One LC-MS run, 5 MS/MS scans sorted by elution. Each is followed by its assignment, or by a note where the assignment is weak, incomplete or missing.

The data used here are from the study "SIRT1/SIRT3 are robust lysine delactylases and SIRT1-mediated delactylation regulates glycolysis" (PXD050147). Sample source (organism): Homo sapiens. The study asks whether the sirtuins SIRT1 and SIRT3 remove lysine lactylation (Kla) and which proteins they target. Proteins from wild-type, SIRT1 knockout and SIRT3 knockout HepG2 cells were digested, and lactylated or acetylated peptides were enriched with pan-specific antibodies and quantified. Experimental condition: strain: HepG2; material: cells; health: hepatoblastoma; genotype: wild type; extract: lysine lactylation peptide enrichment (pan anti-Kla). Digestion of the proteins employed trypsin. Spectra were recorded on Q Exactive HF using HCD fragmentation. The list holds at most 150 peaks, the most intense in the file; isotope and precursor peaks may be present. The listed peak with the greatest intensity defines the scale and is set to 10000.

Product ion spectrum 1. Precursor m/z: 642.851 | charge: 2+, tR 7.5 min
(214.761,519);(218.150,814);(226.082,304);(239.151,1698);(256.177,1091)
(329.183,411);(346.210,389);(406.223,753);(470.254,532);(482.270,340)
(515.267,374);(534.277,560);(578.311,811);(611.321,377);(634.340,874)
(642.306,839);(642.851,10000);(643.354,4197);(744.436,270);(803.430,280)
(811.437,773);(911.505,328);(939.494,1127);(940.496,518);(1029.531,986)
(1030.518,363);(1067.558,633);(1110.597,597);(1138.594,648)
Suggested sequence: VRPEEK[Lactyl]QQAK
Match confidence: 90%
Mods: lactylation on K6 | Backbone bonds with an ion: 7 of 9
Matched peaks: 218.150 [y2], 239.151 [b2-NH3], 256.177 [b2], 329.183 [y3-NH3], 346.210 [y3], 406.223 [b6++], 470.254 [b7++], 482.270 [b4], 515.267 [y8++], 534.277 [b8++], 611.321 [b5], 634.340 [precursor-NH3++], 642.851 [precursor++], 643.354 [precursor++ isotope], 803.430 [y6], 811.437 [b6], 911.505 [a7], 939.494 [b7], 940.496 [b7 isotope], 1029.531 [y8], 1067.558 [b8], 1110.597 [a9], 1138.594 [b9]

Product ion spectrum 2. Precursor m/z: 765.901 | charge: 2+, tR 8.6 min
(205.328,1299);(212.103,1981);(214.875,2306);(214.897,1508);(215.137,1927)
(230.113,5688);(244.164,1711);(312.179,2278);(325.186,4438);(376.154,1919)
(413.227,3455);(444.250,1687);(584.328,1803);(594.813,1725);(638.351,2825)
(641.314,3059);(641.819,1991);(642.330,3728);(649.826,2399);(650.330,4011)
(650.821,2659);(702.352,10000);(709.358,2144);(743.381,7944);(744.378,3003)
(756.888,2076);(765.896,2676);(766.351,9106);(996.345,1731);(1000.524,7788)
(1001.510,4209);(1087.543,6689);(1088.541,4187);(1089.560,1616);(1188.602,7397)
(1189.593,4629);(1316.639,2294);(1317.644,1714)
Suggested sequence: LTQTSGK[Lactyl]TTQTHR
Match confidence: 90%
Mods: lactylation on K7 | Backbone bonds with an ion: 9 of 12
Matched peaks: 212.103 [int(TQ-H2O)], 215.137 [b2], 230.113 [int(TQ)], 312.179 [y2], 325.186 [b3-H2O], 413.227 [y3], 444.250 [b4], 594.813 [y10++], 642.330 [y5], 649.826 [y11-H2O++], 650.330 [y11-NH3++], 709.358 [y12++], 743.381 [y6], 744.378 [y6 isotope], 756.888 [precursor-H2O++], 765.896 [precursor++], 1000.524 [y8], 1087.543 [y9], 1088.541 [y9 isotope], 1188.602 [y10], 1316.639 [y11], 1317.644 [y11 isotope]

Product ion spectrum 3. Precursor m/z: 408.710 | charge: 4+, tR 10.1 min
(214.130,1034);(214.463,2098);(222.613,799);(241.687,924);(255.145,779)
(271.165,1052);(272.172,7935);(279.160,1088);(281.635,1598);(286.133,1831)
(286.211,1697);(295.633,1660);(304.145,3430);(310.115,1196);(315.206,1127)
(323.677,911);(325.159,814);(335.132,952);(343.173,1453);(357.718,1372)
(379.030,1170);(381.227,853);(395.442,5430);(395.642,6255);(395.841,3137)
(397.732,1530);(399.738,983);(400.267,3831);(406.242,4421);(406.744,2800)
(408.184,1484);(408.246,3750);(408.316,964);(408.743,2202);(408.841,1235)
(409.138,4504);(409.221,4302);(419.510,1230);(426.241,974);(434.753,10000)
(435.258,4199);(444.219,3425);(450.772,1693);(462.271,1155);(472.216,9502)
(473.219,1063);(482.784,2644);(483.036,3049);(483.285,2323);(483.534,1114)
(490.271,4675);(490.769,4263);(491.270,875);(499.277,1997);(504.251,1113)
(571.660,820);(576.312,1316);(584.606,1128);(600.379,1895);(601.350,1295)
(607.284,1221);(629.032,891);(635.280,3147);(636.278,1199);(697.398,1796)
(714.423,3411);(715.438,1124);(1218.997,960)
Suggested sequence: GREEYEGPNK[Lactyl]KPR
Match confidence: 90%
Mods: lactylation on K10 | Backbone bonds with an ion: 10 of 12
Matched peaks: 214.130 [b2], 255.145 [y2-NH3], 271.165 [y6+++], 272.172 [y2], 325.159 [b3-H2O], 343.173 [b3], 357.718 [y5++], 397.732 [y6-NH3++], 400.267 [y3], 406.242 [y6++], 406.744 [y6++ isotope], 426.241 [y7-NH3++], 434.753 [y7++], 435.258 [y7++ isotope], 444.219 [a4], 472.216 [b4], 473.219 [b4 isotope], 490.271 [y8-H2O++], 490.769 [y8-H2O++ isotope], 491.270 [y8-H2O++ 2nd isotope], 499.277 [y8++], 600.379 [y4], 607.284 [a5], 635.280 [b5], 636.278 [b5 isotope], 697.398 [y5-NH3], 714.423 [y5]

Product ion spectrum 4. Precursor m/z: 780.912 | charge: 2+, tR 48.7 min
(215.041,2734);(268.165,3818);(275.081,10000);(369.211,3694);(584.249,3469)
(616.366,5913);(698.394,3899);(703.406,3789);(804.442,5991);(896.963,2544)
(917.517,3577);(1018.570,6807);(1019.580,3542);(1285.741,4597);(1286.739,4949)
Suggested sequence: NC[Carbamidomethyl]PAVTLTSPAK[Lactyl]TK isolated at M+1
Match confidence: 35%
Matched peaks: 268.165 [int(PAV)], 275.081 [b2], 369.211 [int(PAK[Lactyl])], 616.366 [y5], 703.406 [y6], 804.442 [y7], 917.517 [y8], 1018.570 [y9], 1019.580 [y9 isotope], 1285.741 [y12], 1286.739 [y12 isotope]

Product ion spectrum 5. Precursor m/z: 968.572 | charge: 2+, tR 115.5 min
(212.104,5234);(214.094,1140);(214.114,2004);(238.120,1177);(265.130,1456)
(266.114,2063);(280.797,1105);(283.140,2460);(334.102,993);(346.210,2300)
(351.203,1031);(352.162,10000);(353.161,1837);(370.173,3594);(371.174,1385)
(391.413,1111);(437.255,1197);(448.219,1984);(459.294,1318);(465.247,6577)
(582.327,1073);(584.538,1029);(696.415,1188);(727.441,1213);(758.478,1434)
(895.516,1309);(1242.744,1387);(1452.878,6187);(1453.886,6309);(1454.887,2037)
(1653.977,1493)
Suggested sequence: NPASLPLTQAALK[Lactyl]VLAQK isolated at M+1
Match confidence: 40%
Matched peaks: 212.104 [b2], 265.130 [b3-H2O], 266.114 [b3-NH3], 283.140 [b3], 346.210 [y3], 352.162 [b4-H2O], 370.173 [b4], 371.174 [b4 isotope], 459.294 [y4], 465.247 [b5-H2O], 582.327 [int(PLTQAA)], 758.478 [y6], 1242.744 [y11], 1452.878 [y13], 1453.886 [y13 isotope], 1454.887 [y13 2nd isotope]